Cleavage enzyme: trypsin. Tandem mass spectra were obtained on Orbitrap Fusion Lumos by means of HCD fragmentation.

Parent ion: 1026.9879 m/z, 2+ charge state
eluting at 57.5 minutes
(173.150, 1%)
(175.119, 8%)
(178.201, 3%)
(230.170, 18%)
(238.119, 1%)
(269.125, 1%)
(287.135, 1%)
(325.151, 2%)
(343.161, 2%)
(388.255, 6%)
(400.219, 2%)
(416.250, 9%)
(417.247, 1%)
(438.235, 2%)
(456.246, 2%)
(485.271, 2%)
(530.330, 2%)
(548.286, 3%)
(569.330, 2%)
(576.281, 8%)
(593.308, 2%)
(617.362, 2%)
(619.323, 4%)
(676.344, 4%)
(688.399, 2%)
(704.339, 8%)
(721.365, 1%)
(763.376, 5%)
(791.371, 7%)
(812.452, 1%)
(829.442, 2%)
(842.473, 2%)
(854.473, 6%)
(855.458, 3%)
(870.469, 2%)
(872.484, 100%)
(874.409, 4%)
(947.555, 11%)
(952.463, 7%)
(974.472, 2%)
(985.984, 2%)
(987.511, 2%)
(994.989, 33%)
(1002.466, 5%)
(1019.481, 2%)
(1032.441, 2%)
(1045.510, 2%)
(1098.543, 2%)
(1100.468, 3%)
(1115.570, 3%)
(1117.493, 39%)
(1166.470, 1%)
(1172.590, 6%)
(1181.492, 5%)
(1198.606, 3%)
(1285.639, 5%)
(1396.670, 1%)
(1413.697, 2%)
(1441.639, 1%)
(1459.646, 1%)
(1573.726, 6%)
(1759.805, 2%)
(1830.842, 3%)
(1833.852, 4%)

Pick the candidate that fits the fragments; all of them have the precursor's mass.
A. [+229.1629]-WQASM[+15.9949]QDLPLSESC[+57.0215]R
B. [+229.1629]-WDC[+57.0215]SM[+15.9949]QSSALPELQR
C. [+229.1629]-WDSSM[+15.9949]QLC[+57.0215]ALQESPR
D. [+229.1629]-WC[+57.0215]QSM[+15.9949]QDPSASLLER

Best fit: D
Looking at matched b and y ions, we get 2 for A, 2 for B, 2 for C and 13 for D.

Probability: 99%
Ion assignments:
175.119,y1
417.247,y3
530.330,y4
617.362,y5
688.399,y6
872.484,y8
987.511,y9
1115.570,y10
416.250,b1
576.281,b2
704.339,b3
791.371,b4
1181.492,b7
287.135,y2-NH3
400.219,y3-NH3
854.473,y8-H2O
855.458,y8-NH3
1098.543,y10-NH3
1198.606,y11-CH4SO
1285.639,y12-CH4SO
1413.697,y13-CH4SO
1573.726,y14-CH4SO
874.409,b5-CH4SO
1002.466,b6-CH4SO
1117.493,b7-CH4SO
1459.646,b11-CH4SO
388.255,a1
548.286,a2
676.344,a3
763.376,a4
994.989,parent-CH4SO 2+
343.161,internal PSAS
456.246,internal PSASL
569.330,internal PSASLL
230.170,tag ion